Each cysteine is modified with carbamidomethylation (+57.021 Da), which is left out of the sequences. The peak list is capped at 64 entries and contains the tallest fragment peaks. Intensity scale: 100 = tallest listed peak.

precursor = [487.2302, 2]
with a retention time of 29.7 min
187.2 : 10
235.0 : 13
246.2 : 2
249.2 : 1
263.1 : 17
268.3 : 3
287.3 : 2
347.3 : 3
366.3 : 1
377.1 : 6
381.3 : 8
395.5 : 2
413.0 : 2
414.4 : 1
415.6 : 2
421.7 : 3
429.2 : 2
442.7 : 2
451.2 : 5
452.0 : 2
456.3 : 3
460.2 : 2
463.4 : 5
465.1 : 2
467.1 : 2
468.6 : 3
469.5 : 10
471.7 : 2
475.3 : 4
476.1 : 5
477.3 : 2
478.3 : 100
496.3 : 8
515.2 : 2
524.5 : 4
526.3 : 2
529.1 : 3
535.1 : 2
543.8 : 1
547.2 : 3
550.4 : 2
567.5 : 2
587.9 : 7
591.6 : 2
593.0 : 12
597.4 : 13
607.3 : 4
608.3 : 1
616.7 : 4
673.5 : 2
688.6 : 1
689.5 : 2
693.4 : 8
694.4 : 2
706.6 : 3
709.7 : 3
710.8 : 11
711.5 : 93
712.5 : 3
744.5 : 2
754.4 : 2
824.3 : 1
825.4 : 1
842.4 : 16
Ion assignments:
- a2, 235.0
- b2, 263.1
- y2, 268.3
- b3, 377.1
- y3, 381.3
- y7^2, 421.7
- parent-H2O^2, 478.3
- y4, 496.3
- y5, 597.4
- y6-H2O, 693.4
- y6, 711.5
- y6 M+1, 712.5
- y7, 842.4
Best match: MMNTDLSR(+6.02)
Reliability: confident
Modifications: a heavy SILAC label on R8
Molecular formula: C31[13C]6H66N12O14S2
Calculated mass: 972.4464 Da
Precursor mass error: -0.6 ppm
Intensity explained: 65%
Bond coverage: 6 of 7
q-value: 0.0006
Source protein: Large ribosomal subunit protein uL4 (Rpl4, Q9D8E6)
Organism: Mus musculus
Residues the ladder does not order: S7-R8

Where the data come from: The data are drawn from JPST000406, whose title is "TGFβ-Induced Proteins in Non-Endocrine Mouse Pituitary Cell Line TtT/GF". Taxon: Mus musculus. TtT/GF cells SILAC-labelled (light Arg/Lys vs 13C6 Arg/Lys); vehicle (light) mixed with TGFβ or SB431542 (heavy) samples; proteins fractionated into about 24 fractions; LC-MS/MS on LTQ Orbitrap. The sample: strain: TtT/GF; material: cultured cells; silac mix: vehicle (light) and SB431542 TGFβ receptor I inhibitor (heavy); fraction: fraction 10. Digestion: trypsin. Run on LTQ Orbitrap. Low-resolution MS/MS; allow 0.5 m/z on fragment masses.